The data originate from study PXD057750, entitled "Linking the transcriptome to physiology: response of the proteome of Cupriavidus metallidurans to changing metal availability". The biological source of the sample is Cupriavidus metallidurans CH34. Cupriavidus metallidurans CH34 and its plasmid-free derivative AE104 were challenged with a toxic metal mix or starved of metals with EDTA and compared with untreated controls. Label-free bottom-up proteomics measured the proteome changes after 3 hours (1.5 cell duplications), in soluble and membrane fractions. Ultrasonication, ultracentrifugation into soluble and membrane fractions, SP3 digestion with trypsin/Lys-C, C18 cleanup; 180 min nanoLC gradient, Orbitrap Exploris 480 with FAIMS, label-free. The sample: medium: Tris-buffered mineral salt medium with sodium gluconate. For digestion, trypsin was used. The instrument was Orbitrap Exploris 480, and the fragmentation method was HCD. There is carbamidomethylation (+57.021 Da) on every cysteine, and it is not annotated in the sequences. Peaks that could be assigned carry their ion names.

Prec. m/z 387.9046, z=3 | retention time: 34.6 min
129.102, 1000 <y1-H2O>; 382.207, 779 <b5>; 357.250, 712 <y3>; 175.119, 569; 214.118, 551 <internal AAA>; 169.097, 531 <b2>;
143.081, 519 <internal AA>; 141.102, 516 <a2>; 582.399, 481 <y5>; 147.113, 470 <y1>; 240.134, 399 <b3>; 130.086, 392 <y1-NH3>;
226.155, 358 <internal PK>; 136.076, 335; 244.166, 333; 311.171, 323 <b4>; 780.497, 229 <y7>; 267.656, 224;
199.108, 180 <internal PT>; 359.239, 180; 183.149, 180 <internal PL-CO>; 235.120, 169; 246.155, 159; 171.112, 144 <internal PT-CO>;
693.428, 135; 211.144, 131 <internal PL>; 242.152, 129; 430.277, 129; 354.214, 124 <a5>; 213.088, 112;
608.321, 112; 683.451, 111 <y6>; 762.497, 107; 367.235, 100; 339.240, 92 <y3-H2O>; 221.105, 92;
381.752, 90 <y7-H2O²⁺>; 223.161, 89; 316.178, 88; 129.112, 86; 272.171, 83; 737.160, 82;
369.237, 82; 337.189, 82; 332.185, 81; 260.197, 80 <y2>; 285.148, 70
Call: PAAAAPTPKPLK
Match confidence: 0.99
Mods: none | Molecular formula: C54H92N14O14 | Theoretical neutral mass: 1160.6917 Da | Explained intensity: 70% | Bond coverage: 9 of 11 | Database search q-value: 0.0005 | Protein: Histone-like DNA-binding protein (Rmet_4742, Q1LE22) | Organism: Cupriavidus metallidurans | Neutral mass: 1160.692 Da | Termini: one end was not made by the enzyme | Order taken from the database: P1-A2, P8-K9